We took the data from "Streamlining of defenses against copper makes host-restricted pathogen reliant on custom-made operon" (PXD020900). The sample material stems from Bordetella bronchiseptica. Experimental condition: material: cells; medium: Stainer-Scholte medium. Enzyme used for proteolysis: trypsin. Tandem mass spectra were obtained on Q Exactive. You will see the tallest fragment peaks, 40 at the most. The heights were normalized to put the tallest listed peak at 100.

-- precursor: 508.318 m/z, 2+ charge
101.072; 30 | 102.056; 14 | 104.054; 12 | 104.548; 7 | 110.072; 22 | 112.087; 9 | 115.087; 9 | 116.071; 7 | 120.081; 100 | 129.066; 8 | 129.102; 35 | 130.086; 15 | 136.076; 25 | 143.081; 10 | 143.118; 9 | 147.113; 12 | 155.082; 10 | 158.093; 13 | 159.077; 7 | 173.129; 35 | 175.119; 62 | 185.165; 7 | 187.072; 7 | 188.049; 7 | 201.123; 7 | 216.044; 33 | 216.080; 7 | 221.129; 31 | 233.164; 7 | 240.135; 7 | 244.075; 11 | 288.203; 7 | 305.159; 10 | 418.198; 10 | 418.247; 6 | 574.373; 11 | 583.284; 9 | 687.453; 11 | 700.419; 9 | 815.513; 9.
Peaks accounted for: y(1) (175.12), y(5) (574.37), y(6) (687.45), y(7) (815.51), b(2) (201.12), y(1)-NH3 (158.09), a(2) (173.13), imm Q (101.07), imm R-NH3 (112.09)
Top candidate: SIQLSIKAR (firm)
Modifications: none; Formula: C44H82N14O13; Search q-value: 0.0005; From protein: 30S ribosomal protein S1 (rpsA, A0ABR4RBB5); Observed mass: 1014.621 Da; Residues whose order the peaks leave open: S1-I2, S5-A8